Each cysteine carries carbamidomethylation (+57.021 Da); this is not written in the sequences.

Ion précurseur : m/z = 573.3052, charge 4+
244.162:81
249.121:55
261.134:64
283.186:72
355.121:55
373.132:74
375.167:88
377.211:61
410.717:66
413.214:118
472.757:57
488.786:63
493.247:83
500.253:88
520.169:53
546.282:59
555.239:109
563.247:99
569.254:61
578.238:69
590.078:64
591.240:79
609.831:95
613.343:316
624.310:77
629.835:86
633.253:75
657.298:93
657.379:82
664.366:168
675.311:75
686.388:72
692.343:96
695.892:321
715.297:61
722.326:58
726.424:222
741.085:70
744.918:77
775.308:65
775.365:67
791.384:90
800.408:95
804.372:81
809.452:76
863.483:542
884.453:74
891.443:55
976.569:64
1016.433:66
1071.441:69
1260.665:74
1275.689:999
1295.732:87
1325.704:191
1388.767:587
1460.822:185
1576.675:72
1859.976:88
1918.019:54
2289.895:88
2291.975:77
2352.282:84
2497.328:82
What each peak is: y(11) (1275.689), y(12) (1388.767), y(7) (863.483), y(5) (613.343), y(6) (726.424), b(4)-18 (413.214), y(10)^2+ (609.831), b(6)-17 (657.298), LM[Oxidation]N internal (375.167), y(16) (1859.976), y(11)-17^2+ (629.835), NQIH internal (493.247), NEE internal (373.132), y(12)-17^2+ (686.388), y(8) (976.569), y(8)^2+ (488.786), y(3) (377.211), NEE-18 internal (355.121), M[Oxidation]NEE internal (520.169)
Possible identities: {"GILM[Oxidation]NEEVLGNQIHLHVTTR": "90%"}
Modified residues: oxidation on M4 | Monoisotopic mass: 2289.1899 Da | Precursor error: +0.8 ppm | Intensity explained: 49% | Cleavages seen: 9 of 19 | Protein: Translation initiation factor eIF2B subunit epsilon (Eif2b5, Q8CHW4) | Position in protein: 271-290 | Order not fixed by the main ion series: G1-M4, N5-V8, N11-Q12, H16-V17, T18-R20

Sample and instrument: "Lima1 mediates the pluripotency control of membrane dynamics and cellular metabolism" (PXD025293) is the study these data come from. The sample was taken from Mus musculus. The sample: treatment: proximity-dependent biotinylation of Lima1 interactors; extract: anti-biotin antibody enrichment of biotinylated peptides. Digestion: trypsin. Spectrometer: timsTOF Pro. Fragment m/z values are singly charged equivalents where a charge could be assigned, and as recorded otherwise.